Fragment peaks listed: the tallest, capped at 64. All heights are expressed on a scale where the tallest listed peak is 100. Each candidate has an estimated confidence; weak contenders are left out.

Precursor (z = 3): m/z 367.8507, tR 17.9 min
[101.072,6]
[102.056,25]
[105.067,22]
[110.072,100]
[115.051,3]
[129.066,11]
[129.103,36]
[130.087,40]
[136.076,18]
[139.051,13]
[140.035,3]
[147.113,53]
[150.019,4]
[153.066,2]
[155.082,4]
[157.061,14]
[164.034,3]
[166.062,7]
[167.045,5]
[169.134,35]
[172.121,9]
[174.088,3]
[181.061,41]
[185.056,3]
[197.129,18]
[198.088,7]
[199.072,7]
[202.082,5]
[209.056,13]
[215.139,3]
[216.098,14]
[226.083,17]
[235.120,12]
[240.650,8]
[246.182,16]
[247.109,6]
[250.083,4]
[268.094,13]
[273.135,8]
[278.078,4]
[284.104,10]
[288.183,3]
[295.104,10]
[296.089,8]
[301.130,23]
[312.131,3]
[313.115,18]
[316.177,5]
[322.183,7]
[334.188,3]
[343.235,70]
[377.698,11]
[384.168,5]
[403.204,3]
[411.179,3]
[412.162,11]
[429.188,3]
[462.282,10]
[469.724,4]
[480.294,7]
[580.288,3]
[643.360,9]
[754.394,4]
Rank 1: ENSQYHPVK (almost certain)
Modified residues: none | Elemental formula: C48H72N14O16 | Theoretical neutral mass: 1100.5251 Da | Precursor error: +4.7 ppm | From protein: Complement C5 (C5, A0A9L0RMF3) | Species: Equus caballus | Precursor neutral mass: 1100.530 Da | Order not shown by the fragments: E1-Q4
Fragment ions: imm. Q (101.072) | a1 (102.056) | imm. H (110.072) | y1-H2O (129.103) | y1-NH3 (130.087) | imm. Y (136.076) | y1 (147.113) | internal PV-CO (169.134) | y3++ (172.121) | internal NS-CO (174.088) | internal PV (197.129) | internal NS (202.082) | a2 (216.098) | b2-H2O (226.083) | internal HP (235.120) | y4++ (240.650) | y2 (246.182) | internal YH-CO (273.135) | internal YH (301.130) | b3-H2O (313.115) | y5++ (322.183) | internal HPV (334.188) | y3 (343.235) | y6-NH3++ (377.698) | internal QYH (429.188) | y4-H2O (462.282) | y4 (480.294) | y5 (643.360) | y6-NH3 (754.394)

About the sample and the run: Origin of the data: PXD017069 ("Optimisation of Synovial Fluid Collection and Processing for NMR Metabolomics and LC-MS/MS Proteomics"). Material from Equus caballus was analysed. Sample conditions: material: synovial fluid; digestion: Lys-C then trypsin. The proteins had been digested by trypsin. The peptides were measured on Q Exactive.